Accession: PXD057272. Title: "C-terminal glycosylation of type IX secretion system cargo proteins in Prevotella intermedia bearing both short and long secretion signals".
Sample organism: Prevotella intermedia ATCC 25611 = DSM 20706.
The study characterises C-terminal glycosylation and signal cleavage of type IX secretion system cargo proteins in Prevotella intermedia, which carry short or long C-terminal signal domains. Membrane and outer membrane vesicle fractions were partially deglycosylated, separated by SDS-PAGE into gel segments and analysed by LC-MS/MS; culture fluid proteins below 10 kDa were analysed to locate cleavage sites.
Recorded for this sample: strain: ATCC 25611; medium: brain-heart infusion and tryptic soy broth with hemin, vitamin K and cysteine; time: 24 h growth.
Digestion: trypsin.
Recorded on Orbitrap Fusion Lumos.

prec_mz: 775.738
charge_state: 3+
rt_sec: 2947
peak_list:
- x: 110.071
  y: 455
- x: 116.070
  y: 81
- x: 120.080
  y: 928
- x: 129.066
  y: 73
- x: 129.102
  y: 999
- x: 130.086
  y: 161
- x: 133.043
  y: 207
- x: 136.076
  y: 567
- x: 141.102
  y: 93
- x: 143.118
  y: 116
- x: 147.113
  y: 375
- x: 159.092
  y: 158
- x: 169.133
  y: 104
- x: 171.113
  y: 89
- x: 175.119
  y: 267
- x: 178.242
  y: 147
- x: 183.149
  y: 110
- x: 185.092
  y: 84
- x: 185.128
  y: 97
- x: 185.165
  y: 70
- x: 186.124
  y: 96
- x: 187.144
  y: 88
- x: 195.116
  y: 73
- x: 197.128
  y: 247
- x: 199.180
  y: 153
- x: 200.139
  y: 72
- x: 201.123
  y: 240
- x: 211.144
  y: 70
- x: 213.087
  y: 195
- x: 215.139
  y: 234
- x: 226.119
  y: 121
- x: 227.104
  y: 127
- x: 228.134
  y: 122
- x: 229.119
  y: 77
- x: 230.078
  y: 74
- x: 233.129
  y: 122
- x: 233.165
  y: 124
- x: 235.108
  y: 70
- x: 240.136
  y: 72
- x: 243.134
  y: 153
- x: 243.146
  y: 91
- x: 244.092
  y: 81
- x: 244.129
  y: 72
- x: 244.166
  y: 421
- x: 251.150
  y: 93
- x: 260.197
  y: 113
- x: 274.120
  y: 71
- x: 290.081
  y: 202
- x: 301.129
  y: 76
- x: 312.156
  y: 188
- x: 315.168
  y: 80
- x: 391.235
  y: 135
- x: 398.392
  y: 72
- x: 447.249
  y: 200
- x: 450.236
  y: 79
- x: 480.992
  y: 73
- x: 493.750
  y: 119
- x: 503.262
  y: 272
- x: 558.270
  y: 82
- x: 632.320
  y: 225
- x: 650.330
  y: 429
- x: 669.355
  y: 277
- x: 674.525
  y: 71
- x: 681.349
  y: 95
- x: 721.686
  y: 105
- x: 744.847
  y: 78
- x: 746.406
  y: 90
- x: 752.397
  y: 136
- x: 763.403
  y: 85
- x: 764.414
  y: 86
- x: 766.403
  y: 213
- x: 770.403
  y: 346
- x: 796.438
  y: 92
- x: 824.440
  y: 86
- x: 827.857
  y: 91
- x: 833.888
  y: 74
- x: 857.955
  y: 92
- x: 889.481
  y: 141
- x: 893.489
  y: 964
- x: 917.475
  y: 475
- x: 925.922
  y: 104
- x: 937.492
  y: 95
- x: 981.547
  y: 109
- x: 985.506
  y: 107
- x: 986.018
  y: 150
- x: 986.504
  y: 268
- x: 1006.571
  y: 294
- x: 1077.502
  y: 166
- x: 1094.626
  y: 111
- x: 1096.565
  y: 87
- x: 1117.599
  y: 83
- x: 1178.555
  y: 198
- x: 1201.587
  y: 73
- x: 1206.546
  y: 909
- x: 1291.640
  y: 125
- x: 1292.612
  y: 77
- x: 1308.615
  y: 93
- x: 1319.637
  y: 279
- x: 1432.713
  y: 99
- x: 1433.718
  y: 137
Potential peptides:
  [Acetyl]-LRELDTFC[Carbamidomethyl]EILPYNKFPK (0.40)
  none of these (0.60)
Fragment matches: 120.080 (imm(F)); 129.102 (y1-H2O); 130.086 (y1-NH3); 133.043 (imm(C(cam))); 136.076 (imm(Y)); 147.113 (y1); 244.166 (y2); 391.235 (y3); 447.249 (y7^2); 450.236 (b7-H2O^2); 503.262 (PYNK internal); 650.330 (PYNKF internal); 669.355 (b5); 752.397 (b6-H2O); 770.403 (b6); 796.438 (y6); 889.481 (a7); 893.489 (y7); 917.475 (b7); 1006.571 (y8); 1077.502 (b8); 1178.555 (a9); 1206.546 (b9); 1291.640 (a10); 1319.637 (b10); 1432.713 (b11); 1433.718 (b11 M+1)